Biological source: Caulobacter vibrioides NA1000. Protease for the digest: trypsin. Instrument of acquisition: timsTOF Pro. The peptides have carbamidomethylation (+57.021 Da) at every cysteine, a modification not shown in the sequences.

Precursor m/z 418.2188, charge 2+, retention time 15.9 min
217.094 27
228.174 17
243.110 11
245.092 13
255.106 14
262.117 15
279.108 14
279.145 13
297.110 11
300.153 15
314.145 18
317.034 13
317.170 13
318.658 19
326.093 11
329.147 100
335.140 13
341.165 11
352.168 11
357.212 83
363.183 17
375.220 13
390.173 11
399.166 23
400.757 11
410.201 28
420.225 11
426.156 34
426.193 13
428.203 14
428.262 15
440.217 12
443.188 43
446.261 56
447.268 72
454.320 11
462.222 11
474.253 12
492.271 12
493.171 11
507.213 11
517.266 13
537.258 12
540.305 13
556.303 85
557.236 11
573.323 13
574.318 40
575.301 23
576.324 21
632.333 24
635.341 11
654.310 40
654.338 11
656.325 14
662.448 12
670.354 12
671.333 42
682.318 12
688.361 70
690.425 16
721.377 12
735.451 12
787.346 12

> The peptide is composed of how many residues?
7 residues.

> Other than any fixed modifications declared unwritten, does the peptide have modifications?
No, there is none to report.

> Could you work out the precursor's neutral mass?
M = (m/z − 1.00728) × 2 = 834.423 Da.

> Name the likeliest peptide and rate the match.
FNQAEVK - very strong, 98%

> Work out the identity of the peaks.
329.147 is int QAE, 556.303 is y5-H2O, 357.212 is y3-H2O, 688.361 is y6, 446.261 is y4, 443.188 is int NQAE, 671.333 is y6-NH3, 574.318 is y5, 314.145 is int NQA, 300.153 is int AEV, 262.117 is b2, 279.145 is y5-NH3++, 245.092 is b2-NH3, 375.220 is y3, 670.354 is y6-H2O, 390.173 is b3